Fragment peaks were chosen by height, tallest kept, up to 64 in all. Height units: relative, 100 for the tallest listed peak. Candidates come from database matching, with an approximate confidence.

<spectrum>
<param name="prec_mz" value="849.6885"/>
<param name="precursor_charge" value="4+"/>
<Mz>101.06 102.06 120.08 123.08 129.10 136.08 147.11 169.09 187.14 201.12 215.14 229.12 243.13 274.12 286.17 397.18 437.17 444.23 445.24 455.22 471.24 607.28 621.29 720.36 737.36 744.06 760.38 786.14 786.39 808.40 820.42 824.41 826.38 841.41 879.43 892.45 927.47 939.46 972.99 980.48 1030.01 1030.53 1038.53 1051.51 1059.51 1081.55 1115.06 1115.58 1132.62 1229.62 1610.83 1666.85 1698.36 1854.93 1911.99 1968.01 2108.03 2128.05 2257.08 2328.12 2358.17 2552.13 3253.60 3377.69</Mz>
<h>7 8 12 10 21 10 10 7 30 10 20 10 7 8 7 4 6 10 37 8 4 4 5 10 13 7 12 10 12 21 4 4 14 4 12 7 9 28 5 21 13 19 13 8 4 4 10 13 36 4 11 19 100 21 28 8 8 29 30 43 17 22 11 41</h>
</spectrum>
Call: no confident match
Neutral mass: 3394.725 Da

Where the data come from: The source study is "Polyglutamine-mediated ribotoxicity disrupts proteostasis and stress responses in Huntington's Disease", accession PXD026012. Species in the dataset: Homo sapiens and Mus musculus. Sample conditions: method: HCD, Orbitrap MS/MS peak list (MaxQuant). The proteins underwent trypsin digestion. Fragment m/z values are singly charged equivalents where a charge could be assigned, and as recorded otherwise.